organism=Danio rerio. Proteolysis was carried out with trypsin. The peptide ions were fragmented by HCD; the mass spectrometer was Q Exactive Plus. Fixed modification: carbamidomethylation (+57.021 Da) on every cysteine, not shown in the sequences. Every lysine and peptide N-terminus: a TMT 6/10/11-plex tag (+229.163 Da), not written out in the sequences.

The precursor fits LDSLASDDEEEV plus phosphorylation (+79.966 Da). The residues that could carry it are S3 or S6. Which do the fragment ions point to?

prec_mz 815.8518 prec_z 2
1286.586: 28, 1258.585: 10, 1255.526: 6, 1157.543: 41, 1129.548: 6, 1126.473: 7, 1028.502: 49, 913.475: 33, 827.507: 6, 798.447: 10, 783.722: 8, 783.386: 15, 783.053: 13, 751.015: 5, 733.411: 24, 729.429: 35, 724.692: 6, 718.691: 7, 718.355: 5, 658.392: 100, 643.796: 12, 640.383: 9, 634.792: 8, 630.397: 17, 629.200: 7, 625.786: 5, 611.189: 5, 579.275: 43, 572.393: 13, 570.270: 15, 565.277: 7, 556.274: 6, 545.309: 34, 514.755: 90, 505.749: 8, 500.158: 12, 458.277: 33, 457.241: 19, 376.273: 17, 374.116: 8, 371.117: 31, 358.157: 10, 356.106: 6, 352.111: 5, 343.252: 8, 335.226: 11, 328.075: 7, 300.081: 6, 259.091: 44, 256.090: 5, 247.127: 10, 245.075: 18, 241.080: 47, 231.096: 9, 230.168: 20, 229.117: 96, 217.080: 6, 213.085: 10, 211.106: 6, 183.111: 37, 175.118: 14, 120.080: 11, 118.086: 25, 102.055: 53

The residue carrying it is S6: LDSLAS[Phospho]DDEEEV. Ion evidence (b3 at 545.309, b4 at 658.392 and b5 at 729.429) fits S6, not S3.

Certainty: very strong, 99%
Matched peaks: 102.055: imm. E, 118.086: y1, 217.080: int. DE-CO, 229.117: y2-H2O, 230.168: cleaved tag, 231.096: int. EE-CO, 241.080: int. EE-H2O, 245.075: int. DE, 247.127: y2, 259.091: int. EE, 343.252: b1, 356.106: int. DEE-H2O, 358.157: y3-H2O, 374.116: int. DEE, 458.277: b2, 545.309: b3, 630.397: a4, 640.383: b4-H2O, 658.392: b4, 729.429: b5, 798.447: b6-H3PO4, 913.475: b7-H3PO4, 1028.502: b8-H3PO4, 1126.473: b8, 1157.543: b9-H3PO4, 1255.526: b9, 1286.586: b10-H3PO4